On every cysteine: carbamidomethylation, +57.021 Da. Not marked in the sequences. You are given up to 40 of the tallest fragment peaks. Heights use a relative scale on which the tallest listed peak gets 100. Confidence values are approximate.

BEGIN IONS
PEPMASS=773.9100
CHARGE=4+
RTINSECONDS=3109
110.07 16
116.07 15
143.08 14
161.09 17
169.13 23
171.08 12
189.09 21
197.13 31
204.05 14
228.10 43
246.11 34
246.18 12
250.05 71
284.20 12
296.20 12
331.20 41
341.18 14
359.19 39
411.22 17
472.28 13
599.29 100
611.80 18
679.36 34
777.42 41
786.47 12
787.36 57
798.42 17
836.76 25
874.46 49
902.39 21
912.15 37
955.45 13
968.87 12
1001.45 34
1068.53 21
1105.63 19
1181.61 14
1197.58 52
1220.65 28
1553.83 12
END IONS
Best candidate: STGLILDSGATHTTAIPVHDGYVLQ(deam)QGIVK (prob. 45%); or STGLILDSGATHTTAIPVHDGYVLQQ(deam)GIVK (prob. 40%)
Species: Homo sapiens
Measured neutral mass: 3091.611 Da
Annotated peaks, assuming the first: y2 +VK 246.18; y7 786.47; y10 +GYV 1105.63; y11 +D 1220.65; y12++ +H 679.36; y14 +PV 1553.83; y14++ 777.42; y23+++ 798.42; y24+++ +D 836.76; y25+++ +L 874.46; y26+++ +I 912.15; b2 +ST 189.09; b3 +G 246.11; b4 +L 359.19; b5 +I 472.28; b2-H2O 171.08; b3-H2O 228.10; b4-H2O 341.18; a2 161.09; a4 331.20; PV-CO internal 169.13; PV internal 197.13; GLI internal 284.20; immonium H 110.07

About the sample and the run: The sample material stems from Homo sapiens. The proteins were cleaved with trypsin. Precursors were fragmented using HCD.